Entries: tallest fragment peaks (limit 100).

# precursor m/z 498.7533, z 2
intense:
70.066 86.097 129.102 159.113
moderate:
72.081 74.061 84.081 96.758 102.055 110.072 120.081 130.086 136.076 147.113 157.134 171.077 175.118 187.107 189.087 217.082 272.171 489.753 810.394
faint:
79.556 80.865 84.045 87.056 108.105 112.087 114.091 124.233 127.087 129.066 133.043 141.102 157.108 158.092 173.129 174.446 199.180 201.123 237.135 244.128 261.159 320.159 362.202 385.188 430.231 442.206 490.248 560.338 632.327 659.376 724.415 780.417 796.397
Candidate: TDGYVVTNK (confident, 99%)
Formula: C43H69N11O16; Precursor mass error: -0.3 ppm; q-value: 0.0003; Observed mass: 995.492 Da; Stretches of unproven order: T1-D2, G3-Y4
Fragment ions: 129.102 is y1-H2O; 84.081 is imm K-NH3; 72.081 is imm V; 136.076 is imm Y; 217.082 is b2; 147.113 is y1; 489.753 is precursor-H2O^2; 74.061 is a1; 130.086 is y1-NH3; 189.087 is a2; 87.056 is imm N; 362.202 is y3; 780.417 is y7; 560.338 is y5; 320.159 is internal GYV; 261.159 is y2; 244.128 is y2-NH3

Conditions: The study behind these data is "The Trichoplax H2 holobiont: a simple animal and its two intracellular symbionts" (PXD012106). Material from Trichoplax sp. H2 was analysed. Recorded for this sample: material: whole animals. The peptides result from digestion with trypsin. Acquisition: HCD on Q Exactive.